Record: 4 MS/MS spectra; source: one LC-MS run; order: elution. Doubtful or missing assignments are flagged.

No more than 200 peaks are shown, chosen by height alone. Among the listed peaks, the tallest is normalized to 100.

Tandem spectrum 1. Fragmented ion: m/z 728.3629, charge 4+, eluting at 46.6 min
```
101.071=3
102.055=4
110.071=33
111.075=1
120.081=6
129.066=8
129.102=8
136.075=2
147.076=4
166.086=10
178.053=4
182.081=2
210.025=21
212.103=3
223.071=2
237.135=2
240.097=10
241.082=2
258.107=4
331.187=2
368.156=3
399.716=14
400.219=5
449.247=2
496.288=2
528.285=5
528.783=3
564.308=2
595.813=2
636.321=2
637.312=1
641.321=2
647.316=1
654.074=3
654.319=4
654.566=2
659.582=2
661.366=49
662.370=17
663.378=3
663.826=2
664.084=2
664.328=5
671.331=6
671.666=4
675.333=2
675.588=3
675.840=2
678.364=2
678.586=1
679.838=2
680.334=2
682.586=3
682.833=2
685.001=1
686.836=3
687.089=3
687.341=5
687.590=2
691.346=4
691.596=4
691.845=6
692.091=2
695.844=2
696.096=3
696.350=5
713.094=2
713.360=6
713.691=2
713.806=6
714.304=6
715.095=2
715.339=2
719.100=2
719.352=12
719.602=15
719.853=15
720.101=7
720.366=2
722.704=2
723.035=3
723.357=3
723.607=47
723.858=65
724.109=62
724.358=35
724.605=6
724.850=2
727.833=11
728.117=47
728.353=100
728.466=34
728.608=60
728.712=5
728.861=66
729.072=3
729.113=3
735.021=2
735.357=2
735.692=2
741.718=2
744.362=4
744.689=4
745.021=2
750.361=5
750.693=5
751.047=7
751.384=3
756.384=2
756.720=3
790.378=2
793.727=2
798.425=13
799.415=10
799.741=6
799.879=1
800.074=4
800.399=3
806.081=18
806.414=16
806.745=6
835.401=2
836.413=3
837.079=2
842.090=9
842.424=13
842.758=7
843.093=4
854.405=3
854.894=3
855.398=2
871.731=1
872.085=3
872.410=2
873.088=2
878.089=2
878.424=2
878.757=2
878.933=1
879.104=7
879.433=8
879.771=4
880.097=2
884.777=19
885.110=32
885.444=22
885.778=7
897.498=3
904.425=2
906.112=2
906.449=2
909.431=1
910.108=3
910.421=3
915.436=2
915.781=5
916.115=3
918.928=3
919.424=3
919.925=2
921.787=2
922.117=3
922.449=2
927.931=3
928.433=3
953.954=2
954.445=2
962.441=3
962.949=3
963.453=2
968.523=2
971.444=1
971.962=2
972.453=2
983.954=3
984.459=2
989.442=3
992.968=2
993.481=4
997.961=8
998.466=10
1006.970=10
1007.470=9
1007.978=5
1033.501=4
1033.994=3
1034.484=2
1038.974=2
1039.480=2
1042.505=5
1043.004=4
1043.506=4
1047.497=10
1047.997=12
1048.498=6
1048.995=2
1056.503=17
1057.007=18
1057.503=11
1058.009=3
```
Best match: EQQQEVVSRNRNEQESAVHPREIF as its M+1 isotope, 0.90
Peak identities: 101.071 -> Q immonium, 102.055 -> a1, 110.071 -> H immonium, 111.075 -> H immonium isotope, 120.081 -> F immonium, 166.086 -> y1, 237.135 -> internal-VH, 240.097 -> b2-H2O, 241.082 -> b2-NH3, 258.107 -> b2, 331.187 -> y5^2, 368.156 -> b3-H2O, 399.716 -> y6^2, 400.219 -> y6^2 isotope, 449.247 -> y7^2, 496.288 -> internal-PREI, 528.285 -> y9^2, 528.783 -> y9^2 isotope, 564.308 -> y4, 661.366 -> y5, 662.370 -> y5 isotope, 663.378 -> y5 2nd isotope, 695.844 -> y23^4, 696.096 -> y23^4 isotope, 696.350 -> y23^4 2nd isotope, 723.357 -> y18^3, 723.607 -> precursor-H2O^4, 723.858 -> precursor-NH3^4, 724.109 -> precursor-NH3^4 isotope, 724.358 -> precursor-NH3^4 2nd isotope, 724.605 -> precursor-NH3^4 3rd isotope, 750.361 -> b19^3, 750.693 -> b19^3 isotope, 756.384 -> y19^3, 756.720 -> y19^3 isotope, 790.378 -> b13-H2O^2, 798.425 -> y6, 799.415 -> y20^3, 842.090 -> y21^3, 842.424 -> y21^3 isotope, 842.758 -> y21^3 2nd isotope, 843.093 -> y21^3 3rd isotope, 854.405 -> b14-H2O^2, 854.894 -> b14-NH3^2, 855.398 -> b14-NH3^2 isotope, 884.777 -> y22^3, 885.110 -> y22^3 isotope, 885.444 -> y22^3 2nd isotope, 885.778 -> y22^3 3rd isotope, 897.498 -> y7, 910.421 -> b8-H2O, 915.436 -> b23^3, 918.928 -> b15-H2O^2, 919.424 -> b15-H2O^2 isotope, 919.925 -> b15-H2O^2 2nd isotope, 927.931 -> b15^2, 928.433 -> b15^2 isotope, 962.441 -> b16-H2O^2, 962.949 -> b16-H2O^2 isotope, 963.453 -> b16-H2O^2 2nd isotope, 968.523 -> y8, 971.444 -> b16^2, 997.961 -> b17-H2O^2, 998.466 -> b17-H2O^2 isotope, 1006.970 -> b17^2, 1007.470 -> b17^2 isotope, 1007.978 -> b17^2 2nd isotope, 1047.497 -> b18-H2O^2, 1047.997 -> b18-H2O^2 isotope, 1048.498 -> b18-H2O^2 2nd isotope, 1048.995 -> b18-H2O^2 3rd isotope, 1056.503 -> b18^2, 1057.007 -> b18^2 isotope, 1057.503 -> b18^2 2nd isotope, 1058.009 -> b18^2 3rd isotope

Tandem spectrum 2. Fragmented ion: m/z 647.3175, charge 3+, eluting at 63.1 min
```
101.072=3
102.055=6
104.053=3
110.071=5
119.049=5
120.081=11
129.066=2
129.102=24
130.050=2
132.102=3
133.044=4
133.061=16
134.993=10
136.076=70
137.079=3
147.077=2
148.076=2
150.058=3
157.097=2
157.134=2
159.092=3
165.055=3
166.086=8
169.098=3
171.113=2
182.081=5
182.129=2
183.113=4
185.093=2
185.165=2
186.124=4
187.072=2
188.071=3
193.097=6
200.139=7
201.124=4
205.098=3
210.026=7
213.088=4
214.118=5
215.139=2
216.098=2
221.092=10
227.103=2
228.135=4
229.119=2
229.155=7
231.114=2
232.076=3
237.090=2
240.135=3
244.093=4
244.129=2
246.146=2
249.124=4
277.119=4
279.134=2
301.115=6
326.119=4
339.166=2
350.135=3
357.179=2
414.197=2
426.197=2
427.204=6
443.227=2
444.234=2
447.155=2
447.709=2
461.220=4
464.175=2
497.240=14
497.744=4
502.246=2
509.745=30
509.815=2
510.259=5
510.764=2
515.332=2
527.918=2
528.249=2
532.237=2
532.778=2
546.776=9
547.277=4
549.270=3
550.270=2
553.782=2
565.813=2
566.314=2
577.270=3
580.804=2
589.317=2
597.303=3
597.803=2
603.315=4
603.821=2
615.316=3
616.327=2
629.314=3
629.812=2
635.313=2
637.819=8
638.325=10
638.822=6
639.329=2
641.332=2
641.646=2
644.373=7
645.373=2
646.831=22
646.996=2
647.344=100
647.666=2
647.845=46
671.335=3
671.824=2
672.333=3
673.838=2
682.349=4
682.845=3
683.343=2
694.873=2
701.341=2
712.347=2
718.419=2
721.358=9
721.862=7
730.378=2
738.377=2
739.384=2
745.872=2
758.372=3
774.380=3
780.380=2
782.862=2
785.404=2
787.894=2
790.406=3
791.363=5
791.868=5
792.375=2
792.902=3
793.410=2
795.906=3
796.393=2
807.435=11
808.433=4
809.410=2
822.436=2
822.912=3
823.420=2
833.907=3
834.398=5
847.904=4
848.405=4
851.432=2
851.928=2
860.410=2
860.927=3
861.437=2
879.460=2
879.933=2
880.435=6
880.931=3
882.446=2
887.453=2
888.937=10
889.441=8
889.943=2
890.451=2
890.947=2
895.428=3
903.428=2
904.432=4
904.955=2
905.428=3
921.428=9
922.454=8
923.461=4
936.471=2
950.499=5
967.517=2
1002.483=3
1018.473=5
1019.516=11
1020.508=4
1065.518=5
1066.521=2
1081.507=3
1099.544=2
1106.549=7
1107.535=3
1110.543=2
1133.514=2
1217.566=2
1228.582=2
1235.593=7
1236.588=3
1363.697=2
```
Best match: YGENIKESPDYERIIN, 0.99
Peak identities: 102.055 -> E immonium, 133.061 -> y1, 136.076 -> Y immonium, 137.079 -> Y immonium isotope, 157.097 -> internal-SP-CO, 185.093 -> internal-SP, 187.072 -> internal-GE, 193.097 -> a2, 213.088 -> internal-PD, 216.098 -> internal-EN-CO, 221.092 -> b2, 228.135 -> y2-H2O, 229.119 -> y2-NH3, 244.093 -> internal-EN, 246.146 -> y2, 301.115 -> internal-GEN, 339.166 -> internal-ENI-H2O, 350.135 -> b3, 357.179 -> internal-ENI, 414.197 -> internal-GENI, 447.155 -> b4-NH3, 461.220 -> b8^2, 464.175 -> b4, 509.745 -> b9^2, 510.259 -> y8^2, 510.764 -> y8^2 isotope, 515.332 -> y4, 549.270 -> a5, 550.270 -> a5 isotope, 553.782 -> y9^2, 577.270 -> b5, 641.646 -> precursor-NH3^3, 644.373 -> y5, 645.373 -> y5 isotope, 673.838 -> y11-NH3^2, 682.349 -> y11^2, 682.845 -> y11^2 isotope, 683.343 -> y11^2 2nd isotope, 730.378 -> y12-NH3^2, 774.380 -> internal-PDYERI, 782.862 -> b13-NH3^2, 790.406 -> y6-NH3, 791.363 -> b13^2, 791.868 -> b13^2 isotope, 792.375 -> b13^2 2nd isotope, 795.906 -> y13^2, 807.435 -> y6, 808.433 -> y6 isotope, 834.398 -> b7, 847.904 -> b14^2, 848.405 -> b14^2 isotope, 851.432 -> y14-H2O^2, 851.928 -> y14-NH3^2, 879.933 -> y15-H2O^2, 880.435 -> y15-NH3^2, 880.931 -> y15-NH3^2 isotope, 888.937 -> y15^2, 889.441 -> y15^2 isotope, 889.943 -> y15^2 2nd isotope, 890.451 -> y15^2 3rd isotope, 895.428 -> b15-H2O^2, 903.428 -> b8-H2O, 904.432 -> b15^2, 921.428 -> b8, 922.454 -> y7, 923.461 -> y7 isotope, 1002.483 -> y8-NH3, 1018.473 -> b9, 1019.516 -> y8, 1106.549 -> y9, 1133.514 -> b10, 1217.566 -> y10-H2O, 1235.593 -> y10, 1236.588 -> y10 isotope, 1363.697 -> y11

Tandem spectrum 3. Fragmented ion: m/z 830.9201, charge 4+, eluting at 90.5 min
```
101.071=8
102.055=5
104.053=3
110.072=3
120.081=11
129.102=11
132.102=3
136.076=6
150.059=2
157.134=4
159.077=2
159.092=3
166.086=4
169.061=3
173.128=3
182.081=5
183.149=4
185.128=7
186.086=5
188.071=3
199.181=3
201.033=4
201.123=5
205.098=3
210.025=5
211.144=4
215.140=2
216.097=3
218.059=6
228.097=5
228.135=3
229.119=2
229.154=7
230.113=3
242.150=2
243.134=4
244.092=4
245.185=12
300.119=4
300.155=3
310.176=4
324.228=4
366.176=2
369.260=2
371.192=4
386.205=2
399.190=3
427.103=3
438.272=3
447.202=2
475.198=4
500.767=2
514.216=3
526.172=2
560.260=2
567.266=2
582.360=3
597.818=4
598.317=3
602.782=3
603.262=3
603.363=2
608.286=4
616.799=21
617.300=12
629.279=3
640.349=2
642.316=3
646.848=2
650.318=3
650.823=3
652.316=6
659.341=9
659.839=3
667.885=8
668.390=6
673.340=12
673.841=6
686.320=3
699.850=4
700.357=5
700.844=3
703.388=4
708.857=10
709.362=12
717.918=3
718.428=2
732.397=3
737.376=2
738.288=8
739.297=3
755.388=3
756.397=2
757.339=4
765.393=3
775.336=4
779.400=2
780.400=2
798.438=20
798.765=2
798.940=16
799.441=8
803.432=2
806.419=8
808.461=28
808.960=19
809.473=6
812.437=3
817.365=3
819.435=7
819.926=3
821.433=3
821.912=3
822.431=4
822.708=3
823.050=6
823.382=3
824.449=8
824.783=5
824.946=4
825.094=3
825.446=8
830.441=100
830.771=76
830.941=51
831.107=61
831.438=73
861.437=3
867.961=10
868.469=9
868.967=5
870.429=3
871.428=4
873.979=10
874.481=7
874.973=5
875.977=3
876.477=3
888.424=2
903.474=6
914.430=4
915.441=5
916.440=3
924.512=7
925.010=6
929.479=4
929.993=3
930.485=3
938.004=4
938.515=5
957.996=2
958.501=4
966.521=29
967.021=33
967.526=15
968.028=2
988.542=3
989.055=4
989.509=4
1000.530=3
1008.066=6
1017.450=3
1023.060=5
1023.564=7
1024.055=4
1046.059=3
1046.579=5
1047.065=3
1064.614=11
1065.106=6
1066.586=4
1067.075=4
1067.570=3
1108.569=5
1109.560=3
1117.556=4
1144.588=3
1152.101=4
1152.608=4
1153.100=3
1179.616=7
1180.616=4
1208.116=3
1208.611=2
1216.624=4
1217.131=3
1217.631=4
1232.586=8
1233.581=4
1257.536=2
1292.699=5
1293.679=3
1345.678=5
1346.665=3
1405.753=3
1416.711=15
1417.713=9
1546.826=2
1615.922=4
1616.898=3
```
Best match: GC[Carbamidomethyl]TGVQTAIEGN[Deamidated]SLGQMPIIIAGNDQQKKKY, 0.45; GC[Carbamidomethyl]TGVQTAIEGNSLGQMPIIIAGNDQQKKKY as its M+1 isotope, 0.40
Peak identities (top candidate): 101.071 -> Q immonium, 102.055 -> E immonium, 104.053 -> M immonium, 136.076 -> Y immonium, 182.081 -> y1, 218.059 -> b2, 242.150 -> internal-IAG, 300.155 -> internal-IEG, 310.176 -> y2, 324.228 -> internal-PII, 371.192 -> internal-AIEG, 386.205 -> internal-TGVQ, 438.272 -> y3, 447.202 -> a5, 475.198 -> b5, 603.262 -> b6, 646.848 -> y11^2, 703.388 -> y12^2, 757.339 -> b8-H2O, 775.336 -> b8, 808.461 -> y14^2, 808.960 -> y14^2 isotope, 870.429 -> b9-H2O, 873.979 -> y15^2, 874.481 -> y15^2 isotope, 888.424 -> b9, 929.479 -> y16-NH3^2, 938.004 -> y16^2, 957.996 -> y17-NH3^2, 958.501 -> y17-NH3^2 isotope, 966.521 -> y17^2, 967.021 -> y17^2 isotope, 967.526 -> y17^2 2nd isotope, 968.028 -> y17^2 3rd isotope, 1017.450 -> b10, 1023.060 -> y18^2, 1023.564 -> y18^2 isotope, 1066.586 -> y19^2, 1108.569 -> y9, 1179.616 -> y10, 1180.616 -> y10 isotope, 1208.116 -> y22-H2O^2, 1208.611 -> y22-H2O^2 isotope, 1292.699 -> y11, 1405.753 -> y12, 1615.922 -> y14

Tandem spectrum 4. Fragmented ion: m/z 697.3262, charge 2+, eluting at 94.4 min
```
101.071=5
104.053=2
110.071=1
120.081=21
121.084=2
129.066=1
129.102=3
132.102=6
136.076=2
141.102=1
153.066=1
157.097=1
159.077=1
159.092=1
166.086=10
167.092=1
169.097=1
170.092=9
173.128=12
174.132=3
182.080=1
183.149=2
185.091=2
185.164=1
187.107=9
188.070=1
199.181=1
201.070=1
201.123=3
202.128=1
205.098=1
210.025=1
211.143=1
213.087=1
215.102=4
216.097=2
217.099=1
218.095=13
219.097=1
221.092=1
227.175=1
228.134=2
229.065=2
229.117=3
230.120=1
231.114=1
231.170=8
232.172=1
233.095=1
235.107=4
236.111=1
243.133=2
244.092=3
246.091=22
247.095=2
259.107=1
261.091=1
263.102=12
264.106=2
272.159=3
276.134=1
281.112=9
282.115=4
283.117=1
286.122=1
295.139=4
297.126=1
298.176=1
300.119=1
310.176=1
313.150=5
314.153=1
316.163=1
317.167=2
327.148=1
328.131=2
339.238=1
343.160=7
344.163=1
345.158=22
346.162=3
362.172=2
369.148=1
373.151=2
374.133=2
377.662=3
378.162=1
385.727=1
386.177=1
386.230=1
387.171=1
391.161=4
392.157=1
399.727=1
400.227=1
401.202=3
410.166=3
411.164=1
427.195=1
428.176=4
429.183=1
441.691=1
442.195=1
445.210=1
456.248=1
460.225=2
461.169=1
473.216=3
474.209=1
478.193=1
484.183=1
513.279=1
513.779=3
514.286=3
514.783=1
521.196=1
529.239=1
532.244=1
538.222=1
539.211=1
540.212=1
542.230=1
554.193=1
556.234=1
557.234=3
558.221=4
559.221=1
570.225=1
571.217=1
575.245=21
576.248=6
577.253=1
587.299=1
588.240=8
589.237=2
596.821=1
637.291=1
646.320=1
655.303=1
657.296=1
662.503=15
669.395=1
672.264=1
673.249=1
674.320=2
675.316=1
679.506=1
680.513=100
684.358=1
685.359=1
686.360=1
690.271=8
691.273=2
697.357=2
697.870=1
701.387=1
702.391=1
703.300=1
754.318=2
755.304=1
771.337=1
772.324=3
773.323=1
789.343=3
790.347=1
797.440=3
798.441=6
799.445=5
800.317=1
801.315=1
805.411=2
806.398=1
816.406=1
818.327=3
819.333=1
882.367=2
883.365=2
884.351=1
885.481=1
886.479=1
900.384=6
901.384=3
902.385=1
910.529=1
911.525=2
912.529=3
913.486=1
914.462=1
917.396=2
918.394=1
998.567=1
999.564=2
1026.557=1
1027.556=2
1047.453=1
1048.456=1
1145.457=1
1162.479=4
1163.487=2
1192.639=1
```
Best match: NMVQDPSQFDVL as its M+1 isotope, 0.99
Peak identities: 101.071 -> Q immonium, 104.053 -> M immonium, 120.081 -> F immonium, 121.084 -> F immonium isotope, 132.102 -> y1, 218.095 -> a2, 219.097 -> a2 isotope, 229.065 -> b2-NH3, 231.170 -> y2, 232.172 -> y2 isotope, 246.091 -> b2, 247.095 -> b2 isotope, 295.139 -> internal-PSQ-H2O, 300.119 -> internal-DPS, 313.150 -> internal-PSQ, 314.153 -> internal-PSQ isotope, 317.167 -> a3, 327.148 -> b3-H2O, 328.131 -> b3-NH3, 343.160 -> internal-VQD, 344.163 -> internal-VQD isotope, 345.158 -> b3, 346.162 -> b3 isotope, 362.172 -> internal-FDV, 391.161 -> internal-QFD, 428.176 -> internal-QDPS, 429.183 -> internal-QDPS isotope, 473.216 -> b4, 478.193 -> internal-SQFD, 571.217 -> b5-NH3, 575.245 -> internal-PSQFD, 576.248 -> internal-PSQFD isotope, 577.253 -> internal-PSQFD 2nd isotope, 588.240 -> b5, 754.318 -> b7-H2O, 755.304 -> b7-NH3, 772.324 -> b7, 773.323 -> b7 isotope, 805.411 -> y7, 882.367 -> b8-H2O, 883.365 -> b8-NH3, 900.384 -> b8, 901.384 -> b8 isotope, 902.385 -> b8 2nd isotope, 1047.453 -> b9, 1048.456 -> b9 isotope, 1145.457 -> b10-NH3, 1162.479 -> b10, 1163.487 -> b10 isotope

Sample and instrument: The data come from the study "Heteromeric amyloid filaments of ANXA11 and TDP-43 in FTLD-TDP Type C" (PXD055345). Sample: Homo sapiens. Recorded for this sample: material: prefrontal cortex, sarkosyl-insoluble filament extract; clinical group: FTLD-TDP type C; extract: sarkosyl-insoluble, chymotrypsin digest; fraction: 2. Proteolytic enzyme: chymotrypsin. Tandem mass spectra were obtained on Q Exactive Plus by means of HCD fragmentation.